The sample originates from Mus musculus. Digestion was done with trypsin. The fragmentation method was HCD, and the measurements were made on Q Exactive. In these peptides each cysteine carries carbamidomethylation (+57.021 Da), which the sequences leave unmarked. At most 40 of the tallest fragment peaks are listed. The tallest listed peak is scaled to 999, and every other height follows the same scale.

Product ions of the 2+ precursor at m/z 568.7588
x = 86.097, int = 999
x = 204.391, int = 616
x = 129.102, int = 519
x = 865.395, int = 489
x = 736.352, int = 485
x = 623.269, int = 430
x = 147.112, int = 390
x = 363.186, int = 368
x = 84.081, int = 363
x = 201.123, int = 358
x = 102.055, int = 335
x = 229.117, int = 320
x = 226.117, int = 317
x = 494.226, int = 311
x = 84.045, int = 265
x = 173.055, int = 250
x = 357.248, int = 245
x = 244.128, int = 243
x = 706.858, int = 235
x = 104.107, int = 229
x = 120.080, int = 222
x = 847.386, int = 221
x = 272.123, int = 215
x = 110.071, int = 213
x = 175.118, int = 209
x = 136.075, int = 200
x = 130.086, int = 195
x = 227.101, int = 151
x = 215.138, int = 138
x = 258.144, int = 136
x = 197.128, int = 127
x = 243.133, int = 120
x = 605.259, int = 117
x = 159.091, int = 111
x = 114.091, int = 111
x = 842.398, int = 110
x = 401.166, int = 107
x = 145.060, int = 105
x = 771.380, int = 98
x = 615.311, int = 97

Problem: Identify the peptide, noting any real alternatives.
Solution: N[Deamidated]GVEIEMSEK
ID confidence: very high, 98%

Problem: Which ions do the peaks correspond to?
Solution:
86.10 → immonium L/I
129.10 → y(1)-H2O
865.40 → y(7)
736.35 → y(6)
623.27 → y(5)
147.11 → y(1)
363.19 → y(3)
84.08 → immonium K-NH3
201.12 → int(VE-CO)
102.06 → immonium E
229.12 → int(VE)
494.23 → y(4)
84.05 → immonium E-H2O
173.06 → b(2)
244.13 → a(3)
847.39 → y(7)-H2O
272.12 → b(3)
130.09 → y(1)-NH3
215.14 → int(EI-CO)
258.14 → y(2)-H2O
243.13 → int(EI)
605.26 → y(5)-H2O
401.17 → b(4)
145.06 → a(2)